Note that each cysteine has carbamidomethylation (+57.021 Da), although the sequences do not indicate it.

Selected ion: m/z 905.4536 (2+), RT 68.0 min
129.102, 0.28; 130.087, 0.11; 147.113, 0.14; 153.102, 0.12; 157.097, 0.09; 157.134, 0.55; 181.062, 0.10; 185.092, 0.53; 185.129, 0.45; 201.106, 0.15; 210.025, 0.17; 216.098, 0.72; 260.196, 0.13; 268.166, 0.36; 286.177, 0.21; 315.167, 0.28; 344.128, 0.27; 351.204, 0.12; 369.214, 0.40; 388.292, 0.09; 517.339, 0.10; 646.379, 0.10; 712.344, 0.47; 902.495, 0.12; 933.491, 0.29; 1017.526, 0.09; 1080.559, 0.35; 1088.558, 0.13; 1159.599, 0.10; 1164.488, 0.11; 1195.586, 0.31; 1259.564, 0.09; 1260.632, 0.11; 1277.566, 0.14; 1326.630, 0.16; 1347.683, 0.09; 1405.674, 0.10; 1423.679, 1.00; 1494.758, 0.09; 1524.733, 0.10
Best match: ALTTPMDFGTEEEKLK (confident, 99%)
PTMs: none; Calculated monoisotopic mass: 1808.8866 Da; Mass error: +3.3 ppm; Share of listed intensity explained: 64%; Specificity: one end was not made by the enzyme; Order not shown by the fragments: A1-L2, G9-E11
Peak assignments:
129.102, 0.28 y1-18; 130.087, 0.11 y1-17; 147.113, 0.14 y1; 153.102, 0.12 ?; 157.097, 0.09 ?; 157.134, 0.55 a2; 181.062, 0.10 ?; 185.092, 0.53 ?; 185.129, 0.45 b2; 201.106, 0.15 ?; 210.025, 0.17 ?; 216.098, 0.72 ?; 260.196, 0.13 y2; 268.166, 0.36 b3-18; 286.177, 0.21 b3; 315.167, 0.28 ?; 344.128, 0.27 internal PMD; 351.204, 0.12 ?; 369.214, 0.40 b4-18; 388.292, 0.09 y3; 517.339, 0.10 y4; 646.379, 0.10 y5; 712.344, 0.47 y12(2+); 902.495, 0.12 ?; 933.491, 0.29 y8; 1017.526, 0.09 ?; 1080.559, 0.35 y9; 1088.558, 0.13 ?; 1159.599, 0.10 ?; 1164.488, 0.11 ?; 1195.586, 0.31 y10; 1259.564, 0.09 ?; 1260.632, 0.11 ?; 1277.566, 0.14 ?; 1326.630, 0.16 y11; 1347.683, 0.09 ?; 1405.674, 0.10 y12-18; 1423.679, 1.00 y12; 1494.758, 0.09 ?; 1524.733, 0.10 y13

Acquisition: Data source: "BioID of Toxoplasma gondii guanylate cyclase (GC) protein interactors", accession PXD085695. The origin of the sample is Toxoplasma gondii RH. The sample: strain: RH; material: tachyzoites (purified from human foreskin fibroblasts); treatment: biotin 160 µM; time: 18 h; medium: D10 medium on human foreskin fibroblasts; extract: streptavidin pull-down of biotinylated proteins, on-bead trypsin digest. The digestion used trypsin. MS used: Q Exactive.